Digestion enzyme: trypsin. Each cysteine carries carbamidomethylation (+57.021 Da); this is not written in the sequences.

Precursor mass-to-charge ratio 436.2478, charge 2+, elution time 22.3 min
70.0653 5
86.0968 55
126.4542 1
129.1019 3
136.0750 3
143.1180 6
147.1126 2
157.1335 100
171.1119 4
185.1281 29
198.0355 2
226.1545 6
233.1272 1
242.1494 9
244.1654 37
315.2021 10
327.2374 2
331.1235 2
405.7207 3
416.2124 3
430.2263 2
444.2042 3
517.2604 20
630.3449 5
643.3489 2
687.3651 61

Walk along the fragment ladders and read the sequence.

In neutral form, the 2+ precursor at m/z 436.2478 has a mass of 870.481 Da.

Reading from the C-terminal end, the y series starts at water plus a proton (19.018):
y1 147.1126: +128.0948 = K
y2 244.1654: +97.0528 = P
y3 315.2021: +71.0367 = A
y4 430.2263: +115.0242 = D
y5 517.2604: +87.0341 = S
y6 630.3449: +113.0845 = L/I
y7 687.3651: +57.0202 = G
Remaining mass between the last y ion and MH+: 184.12 = a gap (could be A + L/I, in either order)

b ions, from the N-terminus, starting at a proton (1.007):
b2 185.1281: +184.1208 = a gap (could be A + L/I, in either order)
b3 242.1494: +57.0213 = G

Combined: <gap 184.1208>GLSDAPK. These steps give only the mass of each gap. Leu and Ile weigh the same, so both are written L.

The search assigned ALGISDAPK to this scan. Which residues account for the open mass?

AL accounts for the 184.1208 gap (calc. 184.121).
Peptide mass: 870.481 Da (calculated).

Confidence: 99%
Identified fragments: 157.13 -> a2; 687.37 -> y7; 86.10 -> imm L/I; 244.17 -> y2; 185.13 -> b2; 517.26 -> y5; 315.20 -> y3; 242.15 -> b3; 143.12 -> int LG-CO; 226.15 -> y2-H2O; 630.34 -> y6; 70.07 -> imm P; 171.11 -> int LG; 129.10 -> y1-H2O; 430.23 -> y4; 147.11 -> y1